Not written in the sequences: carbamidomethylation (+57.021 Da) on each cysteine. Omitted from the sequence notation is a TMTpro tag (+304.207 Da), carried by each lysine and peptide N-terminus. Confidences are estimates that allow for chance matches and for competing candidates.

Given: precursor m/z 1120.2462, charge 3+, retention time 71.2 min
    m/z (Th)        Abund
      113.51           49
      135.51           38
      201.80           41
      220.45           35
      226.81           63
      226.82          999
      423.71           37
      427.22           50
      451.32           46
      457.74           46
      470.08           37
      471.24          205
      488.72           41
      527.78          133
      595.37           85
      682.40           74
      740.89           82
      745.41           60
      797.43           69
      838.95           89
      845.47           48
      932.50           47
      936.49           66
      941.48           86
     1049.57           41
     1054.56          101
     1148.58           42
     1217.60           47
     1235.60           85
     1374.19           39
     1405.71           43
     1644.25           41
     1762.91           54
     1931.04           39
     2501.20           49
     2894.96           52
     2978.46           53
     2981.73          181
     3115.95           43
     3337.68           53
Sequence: QAQDGHLPTLDLTASTGISDTSYSGSK - highly likely
Modifications: only the fixed ones
Monoisotopic mass: 3357.7185 Da
Mass error: -0.5 ppm
Explained intensity: 41%
Backbone bonds with an ion: 12 of 26
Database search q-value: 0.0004
Measured neutral mass: 3357.717 Da
Peak assignments: 471.24 [b(6)++], 527.78 [b(7)++], 1054.56 [b(7)+], 838.95 [b(13)-H2O++], 941.48 [b(6)+], 1235.60 [y(9)+], 595.37 [y(3)+], 740.89 [b(11)++], 682.40 [y(4)+], 797.43 [b(12)++], 427.22 [int. PTLD], 845.47 [y(5)+], 1217.60 [y(9)-H2O+], 932.50 [y(6)+], 451.32 [y(1)+], 457.74 [y(6)-H2O++], 1405.71 [y(11)+], 1148.58 [y(8)+], 1374.19 [b(24)-NH3++]

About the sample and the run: enzyme=trypsin. Spectra from Orbitrap Fusion Lumos.